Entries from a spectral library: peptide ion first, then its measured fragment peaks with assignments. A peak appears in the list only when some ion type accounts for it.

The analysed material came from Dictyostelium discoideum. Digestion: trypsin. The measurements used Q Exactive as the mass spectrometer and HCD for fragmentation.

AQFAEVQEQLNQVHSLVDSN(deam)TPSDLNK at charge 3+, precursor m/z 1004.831
219.114;30 = int(FA)
228.135;11 = int(VQ)
261.157;30 = y2
300.120;26 = int(PSD)
300.156;11 = int(AEV)
330.145;18 = b3-NH3
347.172;66 = b3
374.241;32 = y3
386.168;9 = int(QEQ)
401.180;11 = b4-NH3
418.210;20 = b4
447.227;12 = int(FAEV)
489.268;14 = y4
527.248;15 = int(PSDLN)
547.251;26 = b5
576.297;10 = y5
646.319;13 = b6
656.329;15 = y6-NH3
673.354;100 = y6
756.393;10 = y7-H2O
774.401;92 = y7
889.429;16 = y8
934.962;10 = y17^2+
976.464;43 = y9
991.500;10 = y18^2+
1047.018;12 = y19-NH3^2+
1055.533;10 = y19^2+
1091.490;33 = y10
1111.047;11 = b20-H2O^2+
1120.054;16 = b20^2+
1120.548;26 = b20^2+ M+1
1175.078;14 = y21-H2O^2+
1175.576;33 = y21-NH3^2+
1184.078;19 = y21^2+
1190.562;25 = y11
1233.616;23 = y22^2+
1289.629;9 = y23-NH3^2+
1298.149;10 = y23^2+
1303.637;15 = y12
1333.661;15 = y24^2+
1372.671;8 = y13-H2O
1390.680;30 = y13
1398.684;9 = y25-NH3^2+
1407.197;19 = y25^2+
1509.739;11 = y14-H2O
1527.734;34 = y14
1868.927;9 = y17
ID confidence: near certain